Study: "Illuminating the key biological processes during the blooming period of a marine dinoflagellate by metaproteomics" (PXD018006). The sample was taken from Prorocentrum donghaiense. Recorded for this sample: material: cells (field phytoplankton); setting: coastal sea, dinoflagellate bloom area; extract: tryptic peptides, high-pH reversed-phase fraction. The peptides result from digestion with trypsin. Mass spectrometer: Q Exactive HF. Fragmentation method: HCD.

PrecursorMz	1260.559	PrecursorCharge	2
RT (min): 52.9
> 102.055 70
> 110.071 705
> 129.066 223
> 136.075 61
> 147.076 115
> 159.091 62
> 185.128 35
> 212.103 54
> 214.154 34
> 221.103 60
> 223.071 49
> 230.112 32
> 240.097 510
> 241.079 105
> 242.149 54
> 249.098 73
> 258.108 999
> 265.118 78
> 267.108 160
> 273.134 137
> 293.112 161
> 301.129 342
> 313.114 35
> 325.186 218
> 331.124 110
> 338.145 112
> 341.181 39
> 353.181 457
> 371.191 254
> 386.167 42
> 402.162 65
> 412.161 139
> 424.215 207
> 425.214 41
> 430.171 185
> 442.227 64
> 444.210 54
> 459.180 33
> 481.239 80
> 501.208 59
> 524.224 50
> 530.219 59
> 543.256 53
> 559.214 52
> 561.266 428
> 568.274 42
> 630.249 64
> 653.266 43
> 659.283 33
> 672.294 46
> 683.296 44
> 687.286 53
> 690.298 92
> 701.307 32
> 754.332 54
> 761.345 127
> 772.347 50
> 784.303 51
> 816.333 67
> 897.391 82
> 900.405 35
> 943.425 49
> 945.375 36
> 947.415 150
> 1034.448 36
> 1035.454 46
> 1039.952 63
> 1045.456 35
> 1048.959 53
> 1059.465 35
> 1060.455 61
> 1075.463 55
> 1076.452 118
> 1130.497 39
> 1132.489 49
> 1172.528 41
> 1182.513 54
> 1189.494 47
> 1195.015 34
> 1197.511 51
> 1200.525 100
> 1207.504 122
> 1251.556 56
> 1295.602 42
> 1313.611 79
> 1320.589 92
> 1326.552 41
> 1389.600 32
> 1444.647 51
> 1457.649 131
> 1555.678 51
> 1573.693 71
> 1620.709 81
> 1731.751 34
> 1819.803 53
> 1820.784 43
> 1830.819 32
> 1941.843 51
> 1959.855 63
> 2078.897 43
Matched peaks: 102.06 a1, 110.07 imm. H, 129.07 AG internal, 136.08 imm. Y, 159.09 imm. W, 185.13 IA internal, 214.15 QI-28 internal, 230.11 a2, 240.10 b2-18, 241.08 b2-17, 242.15 QI internal, 249.10 EH-18 internal, 258.11 b2, 265.12 YE-28 internal, 267.11 EH internal, 273.13 YH-28 internal, 293.11 YE internal, 301.13 YH internal, 331.12 AGSD internal, 338.15 AEH internal, 353.18 b3-18, 371.19 b3, 402.16 SDAQ internal, 412.16 EHY-18 internal, 430.17 EHY internal, 442.23 b4, 481.24 b5-18, 501.21 AEHY internal, 524.22 WAEH internal, 543.26 y4-18, 559.21 EHYE internal, 561.27 y4, 568.27 b6-18, 672.29 y5-18, 683.30 b7-18, 701.31 b7, 754.33 b8-18, 761.35 y6, 772.35 b8, 900.41 b9, 947.42 y7, 1039.95 y17^2+, 1045.46 b10-18, 1048.96 b18^2+, 1075.46 y18^2+, 1130.50 b19^2+, 1172.53 a11, 1182.51 b11-18, 1189.49 y9-18, 1195.02 b20^2+, 1200.53 b11, 1207.50 y9, 1251.56 precursor-18^2+, 1295.60 b12-18, 1313.61 b12, 1320.59 y10, 1444.65 b13, 1457.65 y11, 1555.68 b14-18, 1573.69 b14, 1620.71 y12, 1731.75 y13-17, 1819.80 y14, 1830.82 b16, 1941.84 b17-18, 1959.86 b17, 2078.90 y17
Candidates, best first:
  EQIAGSDAQYHLMEWAEHYEL	0.99
Theoretical neutral mass: 2519.1063 Da
From protein: EF-hand domain-containing protein (PCOR1329_LOCUS67111, A0ABN9WGG6)
Position in protein: 261-281
Precursor neutral mass: 2519.103 Da